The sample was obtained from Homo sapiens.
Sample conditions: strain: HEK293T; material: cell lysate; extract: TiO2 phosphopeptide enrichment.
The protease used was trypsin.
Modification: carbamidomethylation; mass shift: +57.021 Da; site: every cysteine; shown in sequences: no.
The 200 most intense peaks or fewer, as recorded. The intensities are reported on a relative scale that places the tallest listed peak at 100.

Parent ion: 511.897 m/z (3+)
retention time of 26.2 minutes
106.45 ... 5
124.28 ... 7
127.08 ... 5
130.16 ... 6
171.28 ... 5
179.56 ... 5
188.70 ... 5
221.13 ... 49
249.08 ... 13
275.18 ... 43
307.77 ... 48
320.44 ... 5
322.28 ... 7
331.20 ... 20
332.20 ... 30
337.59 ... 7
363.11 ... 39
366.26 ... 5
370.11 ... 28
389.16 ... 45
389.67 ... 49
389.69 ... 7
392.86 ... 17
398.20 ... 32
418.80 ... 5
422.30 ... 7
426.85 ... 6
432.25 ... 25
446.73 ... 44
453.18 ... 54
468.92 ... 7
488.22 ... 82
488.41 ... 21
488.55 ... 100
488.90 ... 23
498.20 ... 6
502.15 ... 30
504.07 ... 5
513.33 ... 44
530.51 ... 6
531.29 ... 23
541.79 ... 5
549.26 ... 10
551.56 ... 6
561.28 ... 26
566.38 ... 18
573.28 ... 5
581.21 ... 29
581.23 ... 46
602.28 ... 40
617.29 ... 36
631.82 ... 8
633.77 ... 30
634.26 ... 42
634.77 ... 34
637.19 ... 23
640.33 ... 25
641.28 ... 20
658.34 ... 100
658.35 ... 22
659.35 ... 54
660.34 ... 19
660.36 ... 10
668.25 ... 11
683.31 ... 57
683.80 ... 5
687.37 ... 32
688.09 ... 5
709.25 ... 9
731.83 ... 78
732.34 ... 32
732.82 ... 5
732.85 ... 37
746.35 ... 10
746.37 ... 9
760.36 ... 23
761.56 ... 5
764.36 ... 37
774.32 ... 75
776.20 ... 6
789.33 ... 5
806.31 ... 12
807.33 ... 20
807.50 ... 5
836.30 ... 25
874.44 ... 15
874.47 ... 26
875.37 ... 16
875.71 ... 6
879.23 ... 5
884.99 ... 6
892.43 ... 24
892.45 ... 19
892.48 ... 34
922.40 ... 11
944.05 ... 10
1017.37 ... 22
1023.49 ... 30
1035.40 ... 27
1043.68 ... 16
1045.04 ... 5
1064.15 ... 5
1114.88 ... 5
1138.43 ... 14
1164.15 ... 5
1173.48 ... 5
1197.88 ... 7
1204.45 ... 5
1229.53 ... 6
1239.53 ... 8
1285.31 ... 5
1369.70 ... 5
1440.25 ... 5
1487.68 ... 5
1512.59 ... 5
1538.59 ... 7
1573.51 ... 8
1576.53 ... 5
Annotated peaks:
* 331.20 = y3+ +PSK
* 432.25 = y4+ +T
* 561.28 = y5+ +E
* 658.34 = y6+ +P
* 398.20 = y7++ +H
* 892.45 = y8+ +P
* 446.73 = y8++
* 1023.49 = y9+ +M
* 633.77 = y10++ +Y[Phospho]
* 683.31 = y11++ +V
* 731.83 = y12++ +P
* 640.33 = y6-H2O+
* 389.69 = y7-NH3++
* 874.44 = y8-H2O+
* 668.25 = int(PVY[Phospho]MP)
* 634.26 = y10++ isotope
* 634.77 = y10++ 2nd isotope
* 732.34 = y12++ isotope
Candidate peptides:
  APVY[Phospho]MPHPETPSK 99%
Intensity explained: 26%
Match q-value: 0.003
From protein: Calmodulin-regulated spectrin-associated protein 3 (CAMSAP3, Q9P1Y5)
Location: 516-528
Protein's organism: Homo sapiens
Precursor neutral mass: 1532.669 Da